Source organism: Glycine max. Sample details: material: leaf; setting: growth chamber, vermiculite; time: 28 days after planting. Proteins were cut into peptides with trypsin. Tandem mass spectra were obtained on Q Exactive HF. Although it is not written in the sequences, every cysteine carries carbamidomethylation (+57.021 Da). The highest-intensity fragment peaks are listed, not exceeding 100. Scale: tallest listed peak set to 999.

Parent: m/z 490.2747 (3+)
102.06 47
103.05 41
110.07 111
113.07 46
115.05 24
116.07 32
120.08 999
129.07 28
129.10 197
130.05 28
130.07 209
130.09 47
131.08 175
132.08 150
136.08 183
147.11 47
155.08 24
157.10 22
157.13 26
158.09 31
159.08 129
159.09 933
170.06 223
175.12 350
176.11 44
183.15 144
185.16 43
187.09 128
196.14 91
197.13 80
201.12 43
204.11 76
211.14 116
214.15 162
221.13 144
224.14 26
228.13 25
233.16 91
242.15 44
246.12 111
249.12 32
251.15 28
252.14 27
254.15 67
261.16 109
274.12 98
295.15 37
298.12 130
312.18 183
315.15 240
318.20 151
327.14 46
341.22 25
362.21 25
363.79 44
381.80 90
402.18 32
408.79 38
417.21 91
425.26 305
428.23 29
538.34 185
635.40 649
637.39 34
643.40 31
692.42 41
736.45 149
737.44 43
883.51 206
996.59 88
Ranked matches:
1. ASWQIFTPLLHR, confident, 99%
Modified residues: none; Chemical formula: C70H105N19O16; Precursor mass error: +2.4 ppm; Backbone bonds with an ion: 9 of 11; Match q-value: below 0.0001; Observed mass: 1467.802 Da; Residues whose order the peaks leave open: A1-S2, W3-Q4
Peak identities: y1+ at 175.12; y2+ at 312.18; y3+ at 425.26; y4+ at 538.34; y5+ at 635.40; y5++ at 318.20; y6+ at 736.45; y7+ at 883.51; y8+ at 996.59; b2+ at 159.08; y1-NH3+ at 158.09; y2-NH3+ at 295.15; b3-H2O+ at 327.14; a2+ at 131.08; internal PL-CO at 183.15; internal PL at 211.14; internal QI-CO at 214.15; internal FT-CO at 221.13; internal IF-CO at 233.16; internal QI at 242.15; internal SW-CO at 246.12; internal FT at 249.12; internal LH at 251.15; internal IF at 261.16; internal SW at 274.12; internal WQ at 315.15; internal IFT at 362.21; internal SWQ at 402.18; imm(H) at 110.07; imm(F) at 120.08; imm(W) at 159.09